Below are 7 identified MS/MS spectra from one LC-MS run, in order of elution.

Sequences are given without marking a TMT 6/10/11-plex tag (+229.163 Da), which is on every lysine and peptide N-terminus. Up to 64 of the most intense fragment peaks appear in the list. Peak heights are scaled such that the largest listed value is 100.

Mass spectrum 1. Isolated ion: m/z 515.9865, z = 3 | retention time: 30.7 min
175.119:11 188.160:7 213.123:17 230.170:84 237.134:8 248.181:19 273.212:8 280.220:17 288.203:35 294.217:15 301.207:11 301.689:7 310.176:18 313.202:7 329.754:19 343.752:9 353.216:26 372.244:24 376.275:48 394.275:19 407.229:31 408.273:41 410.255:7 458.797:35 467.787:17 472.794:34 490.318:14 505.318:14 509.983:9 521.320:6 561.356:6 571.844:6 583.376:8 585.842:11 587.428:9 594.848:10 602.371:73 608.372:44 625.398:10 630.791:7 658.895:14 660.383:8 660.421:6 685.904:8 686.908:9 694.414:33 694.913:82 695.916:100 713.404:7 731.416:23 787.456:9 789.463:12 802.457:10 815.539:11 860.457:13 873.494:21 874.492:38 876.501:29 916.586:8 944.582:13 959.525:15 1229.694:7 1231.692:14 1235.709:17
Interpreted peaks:
230.170  whole tag
602.371  y3
376.275  y1
408.273  b3++
472.794  b4++
731.416  y4
959.525  y6
294.217  b1++
505.318  y2
860.457  y5
944.582  b4
815.539  b3
585.842  b6++
587.428  b1
343.752  b2++
509.983  precursor-H2O+++
916.586  a4
713.404  y4-H2O
301.689  y3++
521.320  b5++
Leading candidate: KVEEPEK
Reliability: secure, 99%
Share of listed intensity explained: 34%; Organism: Drosophila melanogaster; Neutral mass: 1544.938 Da

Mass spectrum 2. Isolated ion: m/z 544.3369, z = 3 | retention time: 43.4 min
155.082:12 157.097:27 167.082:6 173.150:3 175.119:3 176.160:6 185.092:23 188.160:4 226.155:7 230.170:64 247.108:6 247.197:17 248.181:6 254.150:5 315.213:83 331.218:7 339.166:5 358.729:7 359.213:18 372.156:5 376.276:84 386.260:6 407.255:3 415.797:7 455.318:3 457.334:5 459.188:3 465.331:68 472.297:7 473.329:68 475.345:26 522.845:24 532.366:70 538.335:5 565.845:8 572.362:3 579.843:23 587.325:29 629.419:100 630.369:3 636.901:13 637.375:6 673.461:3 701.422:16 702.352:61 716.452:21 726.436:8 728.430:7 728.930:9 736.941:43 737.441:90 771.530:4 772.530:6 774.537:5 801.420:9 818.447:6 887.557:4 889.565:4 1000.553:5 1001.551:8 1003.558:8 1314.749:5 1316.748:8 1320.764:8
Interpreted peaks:
376.276  y1
465.331  y4++
473.329  y2
230.170  whole tag
702.352  b4
587.325  b3
522.845  y5++
579.843  b6++
359.213  b1
636.901  y7++
801.420  b5
331.218  a1
415.797  y3++
472.297  b2
538.335  precursor-H2O+++
455.318  y2-H2O
572.362  internal-DVK
Leading candidate: ELDDVKPK
Reliability: secure, 99%
Share of listed intensity explained: 41%; Neutral mass: 1629.989 Da

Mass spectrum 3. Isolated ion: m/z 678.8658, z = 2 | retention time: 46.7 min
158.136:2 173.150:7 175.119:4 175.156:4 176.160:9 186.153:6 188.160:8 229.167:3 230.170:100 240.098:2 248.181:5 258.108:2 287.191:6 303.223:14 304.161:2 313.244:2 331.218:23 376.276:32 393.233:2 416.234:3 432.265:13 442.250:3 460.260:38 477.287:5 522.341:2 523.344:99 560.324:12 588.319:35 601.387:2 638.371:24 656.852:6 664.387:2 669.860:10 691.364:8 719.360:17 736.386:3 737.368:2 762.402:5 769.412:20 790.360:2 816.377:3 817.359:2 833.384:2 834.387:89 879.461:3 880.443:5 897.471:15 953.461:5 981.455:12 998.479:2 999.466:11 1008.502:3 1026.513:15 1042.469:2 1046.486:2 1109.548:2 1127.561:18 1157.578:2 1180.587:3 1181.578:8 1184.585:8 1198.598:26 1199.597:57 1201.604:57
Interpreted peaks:
230.170  whole tag
523.344  y2
834.387  b5
460.260  b2
588.319  b3
376.276  y1
638.371  y3
331.218  b1
769.412  y4
719.360  b4
897.471  y5
1026.513  y6
303.223  a1
432.265  a2
981.455  b6
560.324  a3
669.860  precursor-H2O++
691.364  a4
953.461  a6
880.443  y5-NH3
1008.502  y6-H2O
816.377  b5-H2O
442.250  b2-H2O
879.461  y5-H2O
817.359  b5-NH3
240.098  internal-EQ-H2O
258.108  internal-EQ
Leading candidate: TEQMDFK
Reliability: secure, 99%
Share of listed intensity explained: 67%; Organism: Drosophila melanogaster; Neutral mass: 1355.717 Da

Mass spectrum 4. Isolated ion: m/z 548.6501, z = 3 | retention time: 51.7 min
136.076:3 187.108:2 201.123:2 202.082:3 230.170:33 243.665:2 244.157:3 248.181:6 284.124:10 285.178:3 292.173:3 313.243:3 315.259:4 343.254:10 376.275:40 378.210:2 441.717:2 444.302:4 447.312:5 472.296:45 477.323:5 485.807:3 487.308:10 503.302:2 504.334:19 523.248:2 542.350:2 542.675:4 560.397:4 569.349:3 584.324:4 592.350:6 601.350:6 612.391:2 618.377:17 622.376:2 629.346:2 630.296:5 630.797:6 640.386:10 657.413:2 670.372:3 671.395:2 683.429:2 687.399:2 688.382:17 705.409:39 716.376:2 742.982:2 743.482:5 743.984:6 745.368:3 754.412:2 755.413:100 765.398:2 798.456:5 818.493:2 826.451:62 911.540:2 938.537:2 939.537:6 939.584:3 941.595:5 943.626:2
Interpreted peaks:
755.413  b5
826.451  b6
472.296  b2
376.275  y1
705.409  y4
230.170  whole tag
504.334  y2
618.377  y3
688.382  y4-NH3
343.254  b1
284.124  internal-PAD
640.386  b4
487.308  y2-NH3
939.537  b7
601.350  y3-NH3
798.456  a6
315.259  a1
444.302  a2
202.082  internal-SN
569.349  b3
244.157  y2-NH3++
612.391  a4
622.376  b4-H2O
911.540  a7
687.399  y4-H2O
818.493  y5
201.123  internal-IS
Leading candidate: IEPADAISNQK
Reliability: secure, 99%
Share of listed intensity explained: 80%; Organism: Drosophila melanogaster; Neutral mass: 1642.928 Da

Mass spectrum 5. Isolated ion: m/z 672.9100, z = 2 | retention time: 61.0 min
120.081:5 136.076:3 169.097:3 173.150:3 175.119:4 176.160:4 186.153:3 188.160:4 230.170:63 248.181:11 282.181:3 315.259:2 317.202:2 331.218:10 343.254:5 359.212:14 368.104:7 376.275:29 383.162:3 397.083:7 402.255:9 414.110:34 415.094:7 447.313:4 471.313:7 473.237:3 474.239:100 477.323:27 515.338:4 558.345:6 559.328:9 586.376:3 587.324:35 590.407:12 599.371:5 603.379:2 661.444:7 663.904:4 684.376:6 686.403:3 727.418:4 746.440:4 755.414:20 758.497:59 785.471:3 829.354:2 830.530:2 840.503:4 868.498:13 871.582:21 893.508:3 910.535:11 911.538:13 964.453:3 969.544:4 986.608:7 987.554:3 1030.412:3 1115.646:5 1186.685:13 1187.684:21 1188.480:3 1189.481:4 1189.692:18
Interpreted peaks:
474.239  b2
230.170  whole tag
758.497  y5
587.324  b3
376.275  y1
477.323  y2
871.582  y6
755.414  b5
359.212  b1
868.498  b6
590.407  y3
331.218  a1
559.328  a3
661.444  y4
986.608  y7
684.376  b4
840.503  a6
663.904  precursor-H2O++
727.418  a5
969.544  b7
169.097  internal-PA
282.181  internal-LPA
Leading candidate: EDLPAITK
Reliability: secure, 99%
Share of listed intensity explained: 63%; Organism: Drosophila melanogaster; Neutral mass: 1343.805 Da

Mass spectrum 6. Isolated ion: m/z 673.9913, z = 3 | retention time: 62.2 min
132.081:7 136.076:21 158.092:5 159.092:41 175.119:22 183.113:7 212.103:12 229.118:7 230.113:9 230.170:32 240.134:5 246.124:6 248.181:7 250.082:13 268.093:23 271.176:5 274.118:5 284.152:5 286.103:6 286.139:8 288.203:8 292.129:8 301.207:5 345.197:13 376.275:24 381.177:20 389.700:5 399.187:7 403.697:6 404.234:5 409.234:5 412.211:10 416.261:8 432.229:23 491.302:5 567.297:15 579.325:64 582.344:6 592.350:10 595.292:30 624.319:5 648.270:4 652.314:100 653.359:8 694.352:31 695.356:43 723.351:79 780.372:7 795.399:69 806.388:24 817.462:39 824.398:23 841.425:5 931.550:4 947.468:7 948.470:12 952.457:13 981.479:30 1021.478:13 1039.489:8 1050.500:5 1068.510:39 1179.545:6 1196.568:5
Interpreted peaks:
652.314  b4
723.351  b5
795.399  y6
579.325  y4
695.356  a5
159.092  W immonium
1068.510  y8
230.170  whole tag
694.352  y5
595.292  b3
981.479  y7
806.388  b6-H2O
432.229  b2
824.398  b6
175.119  y1
136.076  Y immonium
567.297  a3
952.457  b7
345.197  b1
1021.478  b8-H2O
212.103  internal-TQ-H2O
230.113  internal-TQ
288.203  y2
292.129  internal-YQ
1039.489  b8
416.261  y3
1179.545  y9-NH3
246.124  internal-SW-CO
404.234  a2
274.118  internal-SW
271.176  y2-NH3
158.092  y1-NH3
1050.500  y8-H2O
624.319  a4
1196.568  y9
Leading candidate: DSYGATQSWTDYQLR
Reliability: secure, 99%
Share of listed intensity explained: 75%; Neutral mass: 2018.952 Da

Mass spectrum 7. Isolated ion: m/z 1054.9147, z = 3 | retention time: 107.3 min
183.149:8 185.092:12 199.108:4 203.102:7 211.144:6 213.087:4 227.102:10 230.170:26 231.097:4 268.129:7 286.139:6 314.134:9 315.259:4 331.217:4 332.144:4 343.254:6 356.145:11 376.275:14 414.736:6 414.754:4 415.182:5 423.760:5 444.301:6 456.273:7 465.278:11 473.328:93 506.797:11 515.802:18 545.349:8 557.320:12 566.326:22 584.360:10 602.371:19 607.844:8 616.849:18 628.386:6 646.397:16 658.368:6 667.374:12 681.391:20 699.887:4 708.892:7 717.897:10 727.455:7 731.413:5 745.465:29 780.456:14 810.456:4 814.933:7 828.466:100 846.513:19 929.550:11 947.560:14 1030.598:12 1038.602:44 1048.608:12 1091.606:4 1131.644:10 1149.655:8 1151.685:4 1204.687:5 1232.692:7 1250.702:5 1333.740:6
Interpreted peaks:
828.466  y5
473.328  y2
1038.602  y7
745.465  b5
230.170  whole tag
846.513  b6
602.371  y3
646.397  b4
947.560  b7
376.275  y1
1048.608  b8
1030.598  b8-H2O
185.092  internal-TT-H2O
929.550  b7-H2O
356.145  internal-PEE
227.102  internal-PE
1131.644  b9-H2O
584.360  y3-H2O
314.134  internal-TTE-H2O
183.149  internal-LP-CO
545.349  b3
1149.655  b9
1232.692  b10-H2O
727.455  b5-H2O
203.102  internal-TT
444.301  b2
414.736  y5++
1333.740  b11-H2O
628.386  b4-H2O
211.144  internal-LP
731.413  y4
1250.702  b10
213.087  internal-TE-H2O
1151.685  y8
331.217  b1
231.097  internal-TE
810.456  y5-H2O
332.144  internal-TTE
199.108  internal-PE-CO
Leading candidate: TITTVTTTTTTTETISELPIPEEPK
Reliability: secure, 99%
Share of listed intensity explained: 72%; Organism: Drosophila melanogaster; Neutral mass: 3161.722 Da

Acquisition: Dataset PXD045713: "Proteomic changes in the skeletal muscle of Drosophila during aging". Sample species: Drosophila melanogaster. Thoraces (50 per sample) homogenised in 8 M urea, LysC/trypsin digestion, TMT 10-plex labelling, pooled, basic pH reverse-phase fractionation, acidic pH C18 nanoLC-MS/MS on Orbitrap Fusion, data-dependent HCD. Experimental condition: run type: fraction series; strain: w1118; material: thorax (skeletal muscle), male; mixed conditions: age 1 week and 8 weeks; fraction: 12. Proteins were proteolysed with trypsin. Acquired on Orbitrap Fusion with HCD.